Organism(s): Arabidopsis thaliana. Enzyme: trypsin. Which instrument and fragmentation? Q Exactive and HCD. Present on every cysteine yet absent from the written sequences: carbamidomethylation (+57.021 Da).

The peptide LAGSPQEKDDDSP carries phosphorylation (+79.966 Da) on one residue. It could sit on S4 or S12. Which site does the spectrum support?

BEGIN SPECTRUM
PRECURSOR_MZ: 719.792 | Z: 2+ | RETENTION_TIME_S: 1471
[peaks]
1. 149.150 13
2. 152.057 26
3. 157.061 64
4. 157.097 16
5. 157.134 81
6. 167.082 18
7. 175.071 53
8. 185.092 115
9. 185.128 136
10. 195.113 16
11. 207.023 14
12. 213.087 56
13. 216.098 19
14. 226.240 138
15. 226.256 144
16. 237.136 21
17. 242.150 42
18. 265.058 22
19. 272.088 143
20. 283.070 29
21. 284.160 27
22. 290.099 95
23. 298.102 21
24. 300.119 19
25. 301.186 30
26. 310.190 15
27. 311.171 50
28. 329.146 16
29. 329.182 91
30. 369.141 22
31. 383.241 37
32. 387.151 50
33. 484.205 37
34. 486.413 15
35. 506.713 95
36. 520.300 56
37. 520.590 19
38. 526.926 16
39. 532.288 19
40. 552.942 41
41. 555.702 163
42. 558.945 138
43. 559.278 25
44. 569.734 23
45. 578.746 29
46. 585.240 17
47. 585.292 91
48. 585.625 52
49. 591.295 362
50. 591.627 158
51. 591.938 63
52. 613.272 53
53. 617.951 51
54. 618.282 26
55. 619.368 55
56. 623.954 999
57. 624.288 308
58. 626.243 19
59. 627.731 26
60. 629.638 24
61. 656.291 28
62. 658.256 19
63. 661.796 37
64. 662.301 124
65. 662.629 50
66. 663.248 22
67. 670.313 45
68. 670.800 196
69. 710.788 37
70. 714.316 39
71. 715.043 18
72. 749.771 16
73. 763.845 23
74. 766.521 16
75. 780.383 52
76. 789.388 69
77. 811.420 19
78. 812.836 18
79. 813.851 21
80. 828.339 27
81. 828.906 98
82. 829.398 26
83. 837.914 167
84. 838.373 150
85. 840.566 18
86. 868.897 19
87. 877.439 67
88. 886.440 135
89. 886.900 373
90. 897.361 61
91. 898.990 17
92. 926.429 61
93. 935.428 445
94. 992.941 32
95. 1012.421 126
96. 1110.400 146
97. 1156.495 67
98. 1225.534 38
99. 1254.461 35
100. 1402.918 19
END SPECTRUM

The location is S12: LAGSPQEKDDDS(ph)P. S12, not S4, is consistent with b4+ at 329.182, y9++ at 555.702 and y9+ at 1110.400.

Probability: 99%
Identified fragments: 283.07 y2+; 1110.40 y9+; 555.70 y9++; 1254.46 y11+; 627.73 y11++; 663.25 y12++; 185.13 b2+; 242.15 b3+; 329.18 b4+; 811.42 b8+; 185.09 y2-H3PO4+; 265.06 y2-H2O+; 300.12 y3-H3PO4+; 1012.42 y9-H3PO4+; 506.71 y9-H3PO4++; 578.75 y11-H3PO4++; 311.17 b4-H2O+; 1225.53 b12-H3PO4+; 613.27 b12-H3PO4++; 157.13 a2+; 301.19 a4+; 670.80 prec-H3PO4++; 710.79 prec-H2O++; 216.10 internal-AGS